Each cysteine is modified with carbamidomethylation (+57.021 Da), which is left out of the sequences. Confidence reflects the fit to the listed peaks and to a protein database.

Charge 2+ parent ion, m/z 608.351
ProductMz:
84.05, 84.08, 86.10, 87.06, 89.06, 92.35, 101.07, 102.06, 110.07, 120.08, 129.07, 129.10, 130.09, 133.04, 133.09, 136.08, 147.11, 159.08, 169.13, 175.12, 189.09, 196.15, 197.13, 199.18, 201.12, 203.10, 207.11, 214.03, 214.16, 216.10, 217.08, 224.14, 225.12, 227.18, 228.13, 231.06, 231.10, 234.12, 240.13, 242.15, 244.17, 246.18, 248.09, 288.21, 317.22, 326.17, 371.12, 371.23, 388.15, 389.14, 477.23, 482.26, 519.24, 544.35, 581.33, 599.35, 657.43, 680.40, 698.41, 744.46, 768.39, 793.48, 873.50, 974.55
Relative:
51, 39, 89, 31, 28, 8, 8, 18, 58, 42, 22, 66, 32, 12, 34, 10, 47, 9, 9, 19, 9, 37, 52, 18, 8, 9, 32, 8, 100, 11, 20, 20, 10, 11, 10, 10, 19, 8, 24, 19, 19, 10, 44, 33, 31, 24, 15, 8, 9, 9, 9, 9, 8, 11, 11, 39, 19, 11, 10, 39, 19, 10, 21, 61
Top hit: QITESLNIAVK (99%)
Mods: none | Elemental formula: C53H94N14O18 | Share of listed intensity explained: 52%
Peak identities: a2 (214.16), imm. L/I (86.10), y1-H2O (129.10), y9 (974.55), imm. E-H2O (84.05), y1 (147.11), imm. K-NH3 (84.08), y7 (744.46), prec-H2O^2+ (599.35), y1-NH3 (130.09), y3 (317.22), imm. N (87.06), b3-NH3 (326.17), y8 (873.50), b2-H2O (224.14), b2 (242.15), b7-H2O (768.39), y6 (657.43), imm. E (102.06), y5 (544.35), y2 (246.18), b2-NH3 (225.12), a1 (101.07)

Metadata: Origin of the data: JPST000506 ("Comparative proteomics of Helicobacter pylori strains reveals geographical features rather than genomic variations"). The protease used was trypsin.